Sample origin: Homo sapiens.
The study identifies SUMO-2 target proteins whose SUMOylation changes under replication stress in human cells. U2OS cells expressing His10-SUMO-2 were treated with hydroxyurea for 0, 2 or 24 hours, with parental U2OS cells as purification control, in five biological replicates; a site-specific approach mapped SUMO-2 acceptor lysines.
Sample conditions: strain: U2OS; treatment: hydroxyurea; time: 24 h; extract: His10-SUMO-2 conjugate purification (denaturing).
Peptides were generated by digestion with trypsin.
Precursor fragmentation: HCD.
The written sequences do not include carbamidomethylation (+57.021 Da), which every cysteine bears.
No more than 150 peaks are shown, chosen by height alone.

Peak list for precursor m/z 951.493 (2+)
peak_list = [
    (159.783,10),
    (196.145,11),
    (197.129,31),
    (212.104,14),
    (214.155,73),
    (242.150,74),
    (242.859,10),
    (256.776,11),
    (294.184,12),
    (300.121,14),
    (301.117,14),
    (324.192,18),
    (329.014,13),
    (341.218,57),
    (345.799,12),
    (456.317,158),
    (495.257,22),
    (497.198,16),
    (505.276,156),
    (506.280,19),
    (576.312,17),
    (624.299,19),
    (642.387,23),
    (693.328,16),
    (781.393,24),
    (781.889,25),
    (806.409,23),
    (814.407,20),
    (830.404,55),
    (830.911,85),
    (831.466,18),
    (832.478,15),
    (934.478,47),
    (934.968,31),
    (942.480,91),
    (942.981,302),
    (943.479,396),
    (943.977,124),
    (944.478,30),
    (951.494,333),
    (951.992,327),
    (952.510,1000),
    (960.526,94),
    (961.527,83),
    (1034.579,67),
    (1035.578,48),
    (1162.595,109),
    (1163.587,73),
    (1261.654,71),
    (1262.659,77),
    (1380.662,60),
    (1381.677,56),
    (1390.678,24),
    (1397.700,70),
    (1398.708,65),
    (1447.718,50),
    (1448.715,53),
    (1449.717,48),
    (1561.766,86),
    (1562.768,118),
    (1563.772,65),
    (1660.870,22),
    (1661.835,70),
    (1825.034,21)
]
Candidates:
1. QLVNGEVSDERVAPNFK (0.99)
Modified residues: none
Chemical formula: C82H132N24O28
Calculated mass: 1900.9643 Da
Matched intensity: 65%
Protein: Remodeling and spacing factor 1 (RSF1, Q96T23)
Protein positions: 440-456
Taxon: Homo sapiens
Observed mass: 1900.971 Da
Residues whose order the peaks leave open: Q1-L2, S8-D9, E10-V12, P14-N15, F16-K17
Annotation: int(PN) (212.10), a2 (214.16), b2 (242.15), y2 (294.18), int(NGE) (301.12), b3-NH3 (324.19), b3 (341.22), b5-NH3 (495.26), y4 (505.28), y4 iso1 (506.28), y5 (576.31), b6-NH3 (624.30), y14++ (781.39), y14++ iso1 (781.89), y15++ (830.91), precursor-H2O++ (942.48), precursor-NH3++ (942.98), precursor-NH3++ iso1 (943.48), precursor-NH3++ iso2 (943.98), precursor-NH3++ iso3 (944.48), precursor++ (951.49), precursor++ iso1 (951.99), y8 (960.53), y8 iso1 (961.53), y10 (1162.60), y11 (1261.65), y11 iso1 (1262.66), b13-NH3 (1380.66), b13-NH3 iso1 (1381.68), y12 (1390.68), b13 (1397.70), b13 iso1 (1398.71), y13 (1447.72), y13 iso1 (1448.72), y13 iso2 (1449.72), y14 (1561.77), y14 iso1 (1562.77), y14 iso2 (1563.77)